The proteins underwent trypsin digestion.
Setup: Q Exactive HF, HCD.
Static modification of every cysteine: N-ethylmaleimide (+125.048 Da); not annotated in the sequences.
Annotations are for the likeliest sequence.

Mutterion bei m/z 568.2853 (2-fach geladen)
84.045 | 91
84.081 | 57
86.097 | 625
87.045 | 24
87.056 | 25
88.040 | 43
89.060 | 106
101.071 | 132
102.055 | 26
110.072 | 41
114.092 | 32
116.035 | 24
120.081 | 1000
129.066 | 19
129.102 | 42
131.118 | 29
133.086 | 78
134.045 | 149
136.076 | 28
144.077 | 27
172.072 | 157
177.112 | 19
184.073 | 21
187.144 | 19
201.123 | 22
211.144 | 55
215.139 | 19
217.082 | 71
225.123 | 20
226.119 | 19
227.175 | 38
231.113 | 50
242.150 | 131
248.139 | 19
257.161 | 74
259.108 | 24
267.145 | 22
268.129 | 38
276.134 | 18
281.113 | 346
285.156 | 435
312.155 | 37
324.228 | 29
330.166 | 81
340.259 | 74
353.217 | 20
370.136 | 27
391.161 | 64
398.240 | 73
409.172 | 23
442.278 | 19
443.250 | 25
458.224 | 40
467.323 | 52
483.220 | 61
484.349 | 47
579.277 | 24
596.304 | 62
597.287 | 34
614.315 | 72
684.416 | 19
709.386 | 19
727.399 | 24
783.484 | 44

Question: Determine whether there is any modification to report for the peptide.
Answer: No, none to report.

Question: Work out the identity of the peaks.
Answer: 134.05 y1 +D, 281.11 y2 +F, 409.17 y3 +Q, 172.07 b2 +NG, 285.16 b3 +L, 398.24 b4 +I, 614.32 b6 +SE, 727.40 b7 +L, 116.04 y1-H2O, 391.16 y3-H2O, 267.15 b3-H2O, 268.13 b3-NH3, 596.30 b6-H2O, 597.29 b6-NH3, 709.39 b7-H2O, 87.06 a1, 144.08 a2, 257.16 a3, 201.12 IS internal, 217.08 SE internal, 227.18 LI internal, 242.15 LQ internal, 248.14 QF-CO internal, 276.13 QF internal, 312.16 ISE-H2O internal, 330.17 ISE internal, 443.25 LISE internal, 458.22 SELQ internal, 84.05 imm. E-H2O, 86.10 imm. L/I, 88.04 imm. D, 101.07 imm. Q, 102.06 imm. E, 120.08 imm. F

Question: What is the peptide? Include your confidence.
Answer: NGLISELQFD (very high)

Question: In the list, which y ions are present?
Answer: y1, y2 and y3.

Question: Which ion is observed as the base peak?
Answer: The ion at m/z 120.081 is imm. F, corresponding to the immonium ion of phenylalanine.

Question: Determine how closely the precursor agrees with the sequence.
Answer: Calculated m/z 568.2851 implies an error of +0.3 ppm.

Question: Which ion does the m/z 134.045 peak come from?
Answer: The ion at m/z 134.045 is y1, corresponding to the last residue (D), charge 1+.